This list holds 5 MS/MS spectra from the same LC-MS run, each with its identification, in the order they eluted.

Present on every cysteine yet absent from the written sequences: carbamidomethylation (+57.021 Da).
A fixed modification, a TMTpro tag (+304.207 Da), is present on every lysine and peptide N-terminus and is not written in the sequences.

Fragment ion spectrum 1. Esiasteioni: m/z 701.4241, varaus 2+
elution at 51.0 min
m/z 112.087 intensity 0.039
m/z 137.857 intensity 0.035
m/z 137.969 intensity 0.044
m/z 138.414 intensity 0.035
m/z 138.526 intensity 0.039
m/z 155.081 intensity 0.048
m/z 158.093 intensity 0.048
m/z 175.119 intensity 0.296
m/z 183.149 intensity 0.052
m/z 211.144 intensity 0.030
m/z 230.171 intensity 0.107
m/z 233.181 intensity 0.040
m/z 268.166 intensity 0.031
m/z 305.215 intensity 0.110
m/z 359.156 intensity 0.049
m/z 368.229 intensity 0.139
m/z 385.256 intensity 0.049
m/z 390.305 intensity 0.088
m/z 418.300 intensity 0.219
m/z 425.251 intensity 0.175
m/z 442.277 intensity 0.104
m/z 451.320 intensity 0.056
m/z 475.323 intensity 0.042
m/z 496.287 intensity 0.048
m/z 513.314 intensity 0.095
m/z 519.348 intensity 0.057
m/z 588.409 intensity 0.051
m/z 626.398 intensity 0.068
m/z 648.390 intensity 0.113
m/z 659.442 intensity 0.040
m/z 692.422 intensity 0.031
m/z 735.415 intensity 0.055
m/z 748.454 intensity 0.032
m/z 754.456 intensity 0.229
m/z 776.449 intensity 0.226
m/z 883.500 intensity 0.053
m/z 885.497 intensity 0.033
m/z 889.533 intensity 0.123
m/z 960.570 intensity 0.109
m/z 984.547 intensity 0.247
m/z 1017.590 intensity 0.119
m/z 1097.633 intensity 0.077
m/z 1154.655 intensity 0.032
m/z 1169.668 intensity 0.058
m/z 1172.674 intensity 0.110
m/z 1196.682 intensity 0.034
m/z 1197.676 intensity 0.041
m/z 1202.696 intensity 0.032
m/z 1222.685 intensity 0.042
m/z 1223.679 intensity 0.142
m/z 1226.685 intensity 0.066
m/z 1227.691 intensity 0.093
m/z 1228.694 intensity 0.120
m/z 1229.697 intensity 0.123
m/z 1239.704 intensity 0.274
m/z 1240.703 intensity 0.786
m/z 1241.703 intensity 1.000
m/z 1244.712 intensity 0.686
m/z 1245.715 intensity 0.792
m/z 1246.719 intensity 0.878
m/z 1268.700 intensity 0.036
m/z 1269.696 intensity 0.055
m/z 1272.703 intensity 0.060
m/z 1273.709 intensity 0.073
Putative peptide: LTEQLAGPLR
Chance of being right: 0.99
Chemical formula: C56[13C]7H109N15[15N]2O18
Cleavages seen: 8 of 9
Protein's organism: Homo sapiens
Fragment ions: 112.087 (Imm-R-NH3) | 158.093 (y1-NH3+) | 175.119 (y1+) | 268.166 (int(GPL)) | 305.215 (cleaved tag) | 359.156 (int(TEQ)) | 368.229 (y3-NH3+) | 385.256 (y3+) | 390.305 (a1+) | 418.300 (b1+) | 425.251 (y4-NH3+) | 442.277 (y4+) | 496.287 (y5-NH3+) | 513.314 (y5+) | 519.348 (b2+) | 626.398 (y6+) | 648.390 (b3+) | 692.422 (prec-H2O++) | 748.454 (a4+) | 754.456 (y7+) | 776.449 (b4+) | 883.500 (y8+) | 889.533 (b5+) | 960.570 (b6+) | 984.547 (y9+) | 1017.590 (b7+)

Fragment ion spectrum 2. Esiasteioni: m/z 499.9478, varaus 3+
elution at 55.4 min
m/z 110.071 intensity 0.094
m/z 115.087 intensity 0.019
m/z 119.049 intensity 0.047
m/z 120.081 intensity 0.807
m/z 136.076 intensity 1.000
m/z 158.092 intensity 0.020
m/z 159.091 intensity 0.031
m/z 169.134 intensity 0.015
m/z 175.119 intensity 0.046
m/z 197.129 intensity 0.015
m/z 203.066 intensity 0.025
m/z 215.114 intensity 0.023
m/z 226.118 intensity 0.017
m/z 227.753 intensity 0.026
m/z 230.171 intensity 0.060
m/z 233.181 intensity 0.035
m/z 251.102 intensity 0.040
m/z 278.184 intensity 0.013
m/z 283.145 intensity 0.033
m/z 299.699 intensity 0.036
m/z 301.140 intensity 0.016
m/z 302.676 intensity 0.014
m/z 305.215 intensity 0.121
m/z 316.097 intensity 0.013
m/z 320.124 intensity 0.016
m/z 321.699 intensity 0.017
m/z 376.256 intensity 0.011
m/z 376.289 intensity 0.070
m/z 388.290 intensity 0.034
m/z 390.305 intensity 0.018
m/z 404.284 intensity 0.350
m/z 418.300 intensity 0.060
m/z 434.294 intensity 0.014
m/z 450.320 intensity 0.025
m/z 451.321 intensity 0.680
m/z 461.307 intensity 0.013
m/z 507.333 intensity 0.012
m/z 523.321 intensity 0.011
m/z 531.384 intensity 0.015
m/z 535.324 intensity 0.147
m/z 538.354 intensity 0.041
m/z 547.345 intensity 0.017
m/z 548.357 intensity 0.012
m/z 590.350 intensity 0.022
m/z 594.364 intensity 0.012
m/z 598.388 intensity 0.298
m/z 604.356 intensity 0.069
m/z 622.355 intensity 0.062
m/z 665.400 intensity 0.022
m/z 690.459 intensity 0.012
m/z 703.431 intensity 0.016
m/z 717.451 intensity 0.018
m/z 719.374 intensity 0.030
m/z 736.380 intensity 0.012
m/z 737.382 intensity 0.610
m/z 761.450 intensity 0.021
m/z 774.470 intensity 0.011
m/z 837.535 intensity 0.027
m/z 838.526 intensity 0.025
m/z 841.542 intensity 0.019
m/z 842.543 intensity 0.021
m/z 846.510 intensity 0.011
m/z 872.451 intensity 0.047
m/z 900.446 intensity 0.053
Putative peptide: VMSDYFK
Chance of being right: 0.98
Chemical formula: C57[13C]14H110N10[15N]4O18S
Cleavages seen: 6 of 6
Protein's organism: Homo sapiens
Fragment ions: 120.081 (Imm-F) | 136.076 (Imm-Y) | 203.066 (int(SD)) | 299.699 (y2++) | 305.215 (cleaved tag) | 376.289 (a1+) | 404.284 (b1+) | 434.294 (y1-NH3+) | 451.321 (y1+) | 507.333 (a2+) | 535.324 (b2+) | 594.364 (a3+) | 598.388 (y2+) | 622.355 (b3+) | 719.374 (b4-H2O+) | 737.382 (b4+) | 761.450 (y3+) | 872.451 (a5+) | 900.446 (b5+)

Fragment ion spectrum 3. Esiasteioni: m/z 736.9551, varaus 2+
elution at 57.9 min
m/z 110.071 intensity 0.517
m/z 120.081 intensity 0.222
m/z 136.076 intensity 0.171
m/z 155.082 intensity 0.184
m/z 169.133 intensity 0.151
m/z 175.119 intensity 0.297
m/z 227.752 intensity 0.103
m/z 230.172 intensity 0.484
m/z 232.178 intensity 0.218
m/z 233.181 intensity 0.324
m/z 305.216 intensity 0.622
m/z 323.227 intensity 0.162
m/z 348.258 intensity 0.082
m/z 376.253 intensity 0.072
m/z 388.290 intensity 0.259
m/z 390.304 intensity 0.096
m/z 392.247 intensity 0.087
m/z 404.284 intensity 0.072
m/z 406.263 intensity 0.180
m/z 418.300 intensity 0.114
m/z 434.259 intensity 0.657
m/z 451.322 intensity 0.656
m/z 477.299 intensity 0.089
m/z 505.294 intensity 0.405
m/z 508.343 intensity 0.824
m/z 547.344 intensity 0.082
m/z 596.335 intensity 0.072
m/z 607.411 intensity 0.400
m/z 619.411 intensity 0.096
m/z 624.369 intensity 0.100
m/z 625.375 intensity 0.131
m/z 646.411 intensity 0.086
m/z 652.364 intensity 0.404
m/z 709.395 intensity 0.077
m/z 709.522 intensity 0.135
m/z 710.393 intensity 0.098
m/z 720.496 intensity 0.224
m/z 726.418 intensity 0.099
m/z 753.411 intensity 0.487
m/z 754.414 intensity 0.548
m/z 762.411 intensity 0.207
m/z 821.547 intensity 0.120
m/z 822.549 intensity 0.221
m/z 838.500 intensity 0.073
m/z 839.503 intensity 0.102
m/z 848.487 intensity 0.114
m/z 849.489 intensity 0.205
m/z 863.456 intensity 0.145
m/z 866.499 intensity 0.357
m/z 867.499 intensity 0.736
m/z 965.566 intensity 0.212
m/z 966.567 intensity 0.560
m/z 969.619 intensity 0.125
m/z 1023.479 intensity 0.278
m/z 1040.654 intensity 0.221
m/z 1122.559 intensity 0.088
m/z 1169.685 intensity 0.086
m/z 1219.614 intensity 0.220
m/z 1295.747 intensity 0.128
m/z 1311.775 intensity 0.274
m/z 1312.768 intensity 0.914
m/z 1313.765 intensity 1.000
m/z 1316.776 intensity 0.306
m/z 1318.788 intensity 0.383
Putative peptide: EAFTLVGK
Chance of being right: 0.99
Chemical formula: C56[13C]14H115N11[15N]4O18
Cleavages seen: 7 of 7
Protein's organism: Homo sapiens
Fragment ions: 120.081 (Imm-F) | 305.216 (cleaved tag) | 406.263 (a1+) | 434.259 (b1+) | 451.322 (y1+) | 477.299 (a2+) | 505.294 (b2+) | 508.343 (y2+) | 607.411 (y3+) | 624.369 (a3+) | 652.364 (b3+) | 720.496 (y4+) | 753.411 (b4+) | 821.547 (y5+) | 838.500 (a5+) | 848.487 (b5-H2O+) | 866.499 (b5+) | 965.566 (b6+)

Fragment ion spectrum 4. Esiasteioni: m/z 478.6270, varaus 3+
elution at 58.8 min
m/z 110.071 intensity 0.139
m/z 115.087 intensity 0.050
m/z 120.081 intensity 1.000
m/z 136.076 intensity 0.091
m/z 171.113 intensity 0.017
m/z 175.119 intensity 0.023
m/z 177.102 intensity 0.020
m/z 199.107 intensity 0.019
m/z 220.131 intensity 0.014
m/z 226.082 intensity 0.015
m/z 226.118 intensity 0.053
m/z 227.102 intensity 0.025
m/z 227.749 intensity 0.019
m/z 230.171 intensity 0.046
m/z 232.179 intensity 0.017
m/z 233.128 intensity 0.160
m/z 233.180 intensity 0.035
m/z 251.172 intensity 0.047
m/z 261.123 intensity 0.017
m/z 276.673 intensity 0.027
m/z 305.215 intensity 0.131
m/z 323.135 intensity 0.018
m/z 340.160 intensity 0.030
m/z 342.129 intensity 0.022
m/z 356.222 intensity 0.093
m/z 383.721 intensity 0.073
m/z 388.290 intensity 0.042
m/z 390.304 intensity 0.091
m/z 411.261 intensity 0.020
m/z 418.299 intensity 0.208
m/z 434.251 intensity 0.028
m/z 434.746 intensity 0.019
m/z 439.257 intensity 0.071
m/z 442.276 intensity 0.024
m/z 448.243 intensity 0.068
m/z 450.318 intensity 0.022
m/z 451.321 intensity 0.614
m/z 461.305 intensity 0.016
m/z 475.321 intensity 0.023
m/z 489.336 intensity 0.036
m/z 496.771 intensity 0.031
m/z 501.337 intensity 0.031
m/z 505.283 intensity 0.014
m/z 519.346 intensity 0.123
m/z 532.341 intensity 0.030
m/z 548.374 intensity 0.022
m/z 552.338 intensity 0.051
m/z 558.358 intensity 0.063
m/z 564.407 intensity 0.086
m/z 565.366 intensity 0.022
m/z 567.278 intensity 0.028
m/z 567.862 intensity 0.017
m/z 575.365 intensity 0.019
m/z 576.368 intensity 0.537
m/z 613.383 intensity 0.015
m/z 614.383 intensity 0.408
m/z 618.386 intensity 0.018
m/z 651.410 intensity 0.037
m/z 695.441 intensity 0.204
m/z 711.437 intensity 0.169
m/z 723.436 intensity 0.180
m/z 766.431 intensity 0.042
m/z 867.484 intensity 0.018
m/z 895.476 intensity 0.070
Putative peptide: LTGFPYK
Chance of being right: 0.98
Chemical formula: C57[13C]14H110N10[15N]4O16
Cleavages seen: 6 of 6
Protein's organism: Homo sapiens
Fragment ions: 120.081 (Imm-F) | 136.076 (Imm-Y) | 233.128 (int(PY-CO)) | 261.123 (int(PY)) | 305.215 (cleaved tag) | 356.222 (y3++) | 390.304 (a1+) | 418.299 (b1+) | 451.321 (y1+) | 501.337 (b2-H2O+) | 519.346 (b2+) | 548.374 (a3+) | 558.358 (b3-H2O+) | 576.368 (b3+) | 614.383 (y2+) | 695.441 (a4+) | 711.437 (y3+) | 723.436 (b4+)

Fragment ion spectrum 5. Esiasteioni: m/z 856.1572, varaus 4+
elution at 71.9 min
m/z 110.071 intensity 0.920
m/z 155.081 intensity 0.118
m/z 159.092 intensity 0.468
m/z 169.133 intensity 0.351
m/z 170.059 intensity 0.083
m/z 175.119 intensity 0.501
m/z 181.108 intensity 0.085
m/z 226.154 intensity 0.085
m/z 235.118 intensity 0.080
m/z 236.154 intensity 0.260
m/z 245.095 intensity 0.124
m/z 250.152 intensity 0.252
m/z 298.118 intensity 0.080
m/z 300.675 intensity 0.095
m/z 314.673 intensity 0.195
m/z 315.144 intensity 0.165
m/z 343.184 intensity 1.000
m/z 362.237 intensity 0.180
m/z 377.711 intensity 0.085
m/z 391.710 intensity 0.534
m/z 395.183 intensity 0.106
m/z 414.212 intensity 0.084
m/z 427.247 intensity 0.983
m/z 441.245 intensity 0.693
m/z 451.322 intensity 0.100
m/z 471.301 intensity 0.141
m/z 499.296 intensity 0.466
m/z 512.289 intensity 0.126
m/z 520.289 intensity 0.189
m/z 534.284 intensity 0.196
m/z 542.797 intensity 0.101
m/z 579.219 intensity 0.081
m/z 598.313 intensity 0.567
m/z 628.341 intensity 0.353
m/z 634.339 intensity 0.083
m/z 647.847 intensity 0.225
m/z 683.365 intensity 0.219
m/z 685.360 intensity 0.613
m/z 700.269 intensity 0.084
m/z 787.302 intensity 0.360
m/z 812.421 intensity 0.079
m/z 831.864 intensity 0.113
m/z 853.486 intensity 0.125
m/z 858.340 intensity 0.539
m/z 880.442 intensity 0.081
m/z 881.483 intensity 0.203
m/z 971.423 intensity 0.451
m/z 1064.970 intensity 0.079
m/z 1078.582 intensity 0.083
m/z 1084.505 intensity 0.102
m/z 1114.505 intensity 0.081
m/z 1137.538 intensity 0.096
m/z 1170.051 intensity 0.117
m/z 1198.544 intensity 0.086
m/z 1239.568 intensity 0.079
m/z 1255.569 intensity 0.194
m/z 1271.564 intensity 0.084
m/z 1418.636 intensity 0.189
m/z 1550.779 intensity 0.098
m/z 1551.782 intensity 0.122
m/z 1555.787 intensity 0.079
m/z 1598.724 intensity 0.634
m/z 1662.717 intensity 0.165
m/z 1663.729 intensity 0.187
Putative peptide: GHEGPVWQVAWAHPM(+15.99)YGNILASCSYDR
Chance of being right: 0.99
Chemical formula: C147[13C]7H222N40[15N]2O43S2
Cleavages seen: 21 of 26
Protein's organism: Homo sapiens
Fragment ions: 110.071 (Imm-H) | 155.081 (int(GP)) | 159.092 (Imm-W) | 175.119 (y1+) | 235.118 (int(HP)) | 245.095 (int(PM(+15.99))) | 250.152 (b2++) | 314.673 (b3++) | 315.144 (int(WQ)) | 343.184 (b4++) | 362.237 (b1+) | 391.710 (b5++) | 395.183 (int(WAH)) | 414.212 (int(VWQ)) | 441.245 (b6++) | 471.301 (a2+) | 499.296 (b2+) | 534.284 (b7++) | 579.219 (int(PM(+15.99)YGN)) | 598.313 (b8++) | 628.341 (b3+) | 647.847 (b9++) | 683.365 (b10++) | 685.360 (b4+) | 700.269 (y5+) | 787.302 (y6+) | 831.864 (y14++) | 853.486 (a6+) | 858.340 (y7+) | 880.442 (b13++) | 881.483 (b6+) | 971.423 (y8+) | 1084.505 (y9+) | 1198.544 (y10+) | 1255.569 (y11+) | 1418.636 (y12+) | 1551.782 (b11+) | 1598.724 (y14-CH4SO+) | 1662.717 (y14+) | 1663.729 (y14+ iso1)

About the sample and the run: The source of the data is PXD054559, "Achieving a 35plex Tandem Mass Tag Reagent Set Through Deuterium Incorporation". Sample origin: Homo sapiens. The study extends TMTpro isobaric tagging to a 35-plex set by adding deuterium-containing reporter variants, normalising non-deuterated and deuterated channels as separate sub-plexes joined by a bridge channel. The approach was applied to compare protein expression between human cell lines and to a cysteine chemoproteomics experiment for compounds binding Pin1 cysteine-113. The sample: material: cells. Cleavage enzyme: trypsin. How were the ions fragmented? By HCD.